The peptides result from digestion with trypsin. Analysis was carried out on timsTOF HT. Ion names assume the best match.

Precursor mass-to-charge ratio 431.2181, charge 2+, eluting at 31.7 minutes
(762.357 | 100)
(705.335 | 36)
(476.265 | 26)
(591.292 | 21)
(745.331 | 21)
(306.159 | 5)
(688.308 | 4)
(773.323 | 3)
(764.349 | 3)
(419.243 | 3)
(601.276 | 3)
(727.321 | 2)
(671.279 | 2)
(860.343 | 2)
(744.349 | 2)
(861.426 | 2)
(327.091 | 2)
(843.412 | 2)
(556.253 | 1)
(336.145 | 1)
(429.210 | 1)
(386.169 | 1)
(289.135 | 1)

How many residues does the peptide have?
The peptide has 8 residues.

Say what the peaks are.
y2-NH3 289.135 | y2 306.159 | b4 386.169 | y3 419.243 | y4 476.265 | y5 591.292 | y6-NH3 688.308 | y6 705.335 | y7-H2O 744.349 | y7-NH3 745.331 | y7 762.357 | precursor 861.426

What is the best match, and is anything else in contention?
VGNDGIMR (confident)

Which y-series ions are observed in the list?
y2, y3, y4, y5, y6 and y7.

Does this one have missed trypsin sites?
No site was missed.